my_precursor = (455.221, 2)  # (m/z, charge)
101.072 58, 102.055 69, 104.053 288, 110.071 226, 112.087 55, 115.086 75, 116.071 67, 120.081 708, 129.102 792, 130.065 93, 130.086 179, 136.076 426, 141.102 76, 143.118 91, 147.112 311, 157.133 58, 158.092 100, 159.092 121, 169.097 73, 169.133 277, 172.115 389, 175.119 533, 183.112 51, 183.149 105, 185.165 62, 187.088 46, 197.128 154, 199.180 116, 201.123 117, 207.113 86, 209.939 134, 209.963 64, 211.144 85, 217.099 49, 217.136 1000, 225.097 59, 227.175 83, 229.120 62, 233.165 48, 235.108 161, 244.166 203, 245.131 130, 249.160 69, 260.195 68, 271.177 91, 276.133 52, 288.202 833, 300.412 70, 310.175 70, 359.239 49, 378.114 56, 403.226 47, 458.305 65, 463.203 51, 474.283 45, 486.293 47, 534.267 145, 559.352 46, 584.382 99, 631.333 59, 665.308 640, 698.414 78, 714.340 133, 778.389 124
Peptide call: MIMMDIR
Confidence in the match: firm, 99%
Modified residues: none | Elemental formula: C37H68N10O10S3 | Calculated mass: 908.4282 Da | Measured neutral mass: 908.427 Da | Residues whose order the peaks leave open: none
Identified fragments: {"175.119": "y1", "288.202": "y2", "403.226": "y3", "534.267": "y4", "665.308": "y5", "778.389": "y6", "245.131": "b2", "158.092": "y1-NH3", "271.177": "y2-NH3", "217.136": "a2", "378.114": "internal MMD", "104.053": "Imm-M", "112.087": "Imm-R-NH3"}

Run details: Proteolysis was carried out with trypsin. Note that the instrument was Q Exactive HF.